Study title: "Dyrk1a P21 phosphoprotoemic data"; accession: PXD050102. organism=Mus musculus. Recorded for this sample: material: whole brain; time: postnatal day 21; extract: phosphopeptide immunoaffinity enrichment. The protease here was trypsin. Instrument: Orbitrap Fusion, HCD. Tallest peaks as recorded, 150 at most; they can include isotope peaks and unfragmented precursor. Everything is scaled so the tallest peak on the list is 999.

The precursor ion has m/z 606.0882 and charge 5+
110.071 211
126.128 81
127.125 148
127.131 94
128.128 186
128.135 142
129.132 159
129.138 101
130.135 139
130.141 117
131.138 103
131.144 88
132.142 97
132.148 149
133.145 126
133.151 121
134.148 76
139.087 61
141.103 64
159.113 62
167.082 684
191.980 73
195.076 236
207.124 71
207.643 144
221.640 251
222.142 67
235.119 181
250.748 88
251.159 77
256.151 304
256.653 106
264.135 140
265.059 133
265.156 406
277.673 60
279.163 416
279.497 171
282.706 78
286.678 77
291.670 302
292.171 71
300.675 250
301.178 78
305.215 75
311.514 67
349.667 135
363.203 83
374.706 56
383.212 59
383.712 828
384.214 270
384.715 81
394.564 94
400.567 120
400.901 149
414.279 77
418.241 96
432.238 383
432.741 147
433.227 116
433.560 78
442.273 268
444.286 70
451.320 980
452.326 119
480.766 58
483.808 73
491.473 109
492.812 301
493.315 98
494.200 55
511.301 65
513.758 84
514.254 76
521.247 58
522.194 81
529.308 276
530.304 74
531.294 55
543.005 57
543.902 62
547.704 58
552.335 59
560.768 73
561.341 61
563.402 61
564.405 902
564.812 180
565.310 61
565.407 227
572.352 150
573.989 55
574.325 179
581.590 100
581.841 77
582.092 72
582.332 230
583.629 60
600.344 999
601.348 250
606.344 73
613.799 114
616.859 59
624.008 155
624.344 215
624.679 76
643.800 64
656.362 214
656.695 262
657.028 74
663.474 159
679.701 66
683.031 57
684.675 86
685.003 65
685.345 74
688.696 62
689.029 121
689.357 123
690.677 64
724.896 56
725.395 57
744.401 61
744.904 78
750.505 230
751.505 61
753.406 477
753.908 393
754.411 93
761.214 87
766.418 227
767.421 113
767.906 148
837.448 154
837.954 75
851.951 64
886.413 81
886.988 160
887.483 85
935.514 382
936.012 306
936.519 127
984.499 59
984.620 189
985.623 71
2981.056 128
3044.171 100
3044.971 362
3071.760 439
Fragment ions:
y1 +K(tmtpro)	451.320
y2 +L	564.405
y2++	282.706
y3 +V	663.474
y4 +S	750.505
y5++ +H	444.286
y6 +P	984.620
y6++	492.812
y7++ +H	561.341
b1 +(tmtpro)-H	442.273
b1++	221.640
b2 +S	529.308
b2++	265.156
b3 +A	600.344
b3++	300.675
y6-H2O++	483.808
y7-H2O++	552.335
y8-H2O++	616.859
y10-H3PO4++	724.896
y11-H3PO4++	753.406
y15-H3PO4++	984.499
b2-H2O	511.301
b2-H2O++	256.151
b3-H2O	582.332
b3-H2O++	291.670
b5-H3PO4	766.418
b5-H3PO4++	383.712
b6-H3PO4++	432.238
b7-H3PO4++	480.766
b8-H3PO4++	530.304
b9-H3PO4++	613.799
a1	414.279
a3	572.352
HP-CO internal	207.124
HP internal	235.119
PS(ph) internal	265.059
imm(H)	110.071
intact tag	305.215
reporter	126.128
reporter	127.125
reporter	127.131
reporter	128.128
reporter	128.135
reporter	129.132
reporter	129.138
reporter	130.135
reporter	130.141
reporter	131.138
reporter	131.144
reporter	132.142
reporter	132.148
reporter	133.145
reporter	133.151
reporter	134.148
b1++ 13C	222.142
b2-H2O++ 13C	256.653
b3-H2O++ 13C	292.171
b3++ 13C	301.178
b5-H3PO4++ 13C	384.214
b5-H3PO4++ 13C2	384.715
b6-H3PO4++ 13C	432.741
y1 13C	452.326
y6++ 13C	493.315
y2 13C	565.407
b3 13C	601.348
y10-H3PO4++ 13C	725.395
y4 13C	751.505
y11-H3PO4++ 13C	753.908
y11-H3PO4++ 13C2	754.411
b5-H3PO4 13C	767.421
y6 13C	985.623
Putative peptide: (tmtpro)-HSAPS(ph)PPVS(ph)VGS(ph)EEHPHSVLK(tmtpro) - confident
Modifications: a TMTpro tag on the N-terminus, phosphorylation on S5, phosphorylation on S9, phosphorylation on S12 and a TMTpro tag on K21
Formula: C111[13C]14H201N30[15N]4O46P3
Protein match: Purine-rich element-binding protein gamma (Purg, Q8R4E6)
Position in protein: 155-175
Species: Mus musculus
Observed mass: 3025.405 Da
Residues the ladder does not order: P4-E14